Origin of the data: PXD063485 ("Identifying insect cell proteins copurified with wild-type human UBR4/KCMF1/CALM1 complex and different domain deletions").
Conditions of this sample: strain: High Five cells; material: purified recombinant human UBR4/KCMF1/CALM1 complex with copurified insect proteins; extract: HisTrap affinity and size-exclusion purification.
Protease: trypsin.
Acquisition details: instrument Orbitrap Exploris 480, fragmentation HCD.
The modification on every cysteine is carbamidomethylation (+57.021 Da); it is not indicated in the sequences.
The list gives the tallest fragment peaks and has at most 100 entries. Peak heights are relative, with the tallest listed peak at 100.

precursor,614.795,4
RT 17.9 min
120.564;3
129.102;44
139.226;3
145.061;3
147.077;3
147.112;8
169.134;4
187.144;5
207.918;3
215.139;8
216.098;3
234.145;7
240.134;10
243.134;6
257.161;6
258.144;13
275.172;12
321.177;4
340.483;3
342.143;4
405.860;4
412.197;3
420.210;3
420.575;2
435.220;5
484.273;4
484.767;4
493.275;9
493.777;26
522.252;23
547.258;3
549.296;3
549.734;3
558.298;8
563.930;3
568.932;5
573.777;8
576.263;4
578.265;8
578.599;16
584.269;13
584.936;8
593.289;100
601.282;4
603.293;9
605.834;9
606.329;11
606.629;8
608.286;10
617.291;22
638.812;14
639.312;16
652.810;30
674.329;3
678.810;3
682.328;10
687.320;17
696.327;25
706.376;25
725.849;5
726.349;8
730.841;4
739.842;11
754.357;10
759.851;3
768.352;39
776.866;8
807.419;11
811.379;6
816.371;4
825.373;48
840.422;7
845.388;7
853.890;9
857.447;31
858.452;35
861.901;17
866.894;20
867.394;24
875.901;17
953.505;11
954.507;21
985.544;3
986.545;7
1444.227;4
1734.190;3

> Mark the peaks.
y1 +K = 147.112; y2 +S = 234.145; y3 +S = 321.177; y4 +N = 435.220; y5 +S = 522.252; y6 +A = 593.289; y7 +I = 706.376; y8 +T = 807.419; b10++ = 573.777; b11++ +S = 617.291; b12++ +A = 652.810; b13++ +S = 696.327; b14++ +S = 739.842; b15++ +G = 768.352; b16++ +N = 825.373; b17++ +T = 875.901; b17+++ = 584.269; y1-H2O = 129.102; y6-NH3 = 576.263; y13-H2O++ = 603.293; b11-H2O++ = 608.286; b13-H2O++ = 687.320; b14-H2O++ = 730.841; b16-H2O++ = 816.371; b17-H2O++ = 866.894; internal-SG = 145.061; internal-TI-CO = 187.144; internal-TI = 215.139; internal-QS = 216.098; b17-H2O++ M+1 = 867.394

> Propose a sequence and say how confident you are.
{"MQSRRSQSANSASSGNTIASNSSK": 0.99}

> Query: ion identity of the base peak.
The ion observed at m/z 593.289 is y6. It represents the last 6 residues (ASNSSK), charge 1+.

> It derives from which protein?
AT-rich interactive domain-containing protein 4A isoform X2 (LOC113504862, A0A7E5WQX1), residues 629 to 652.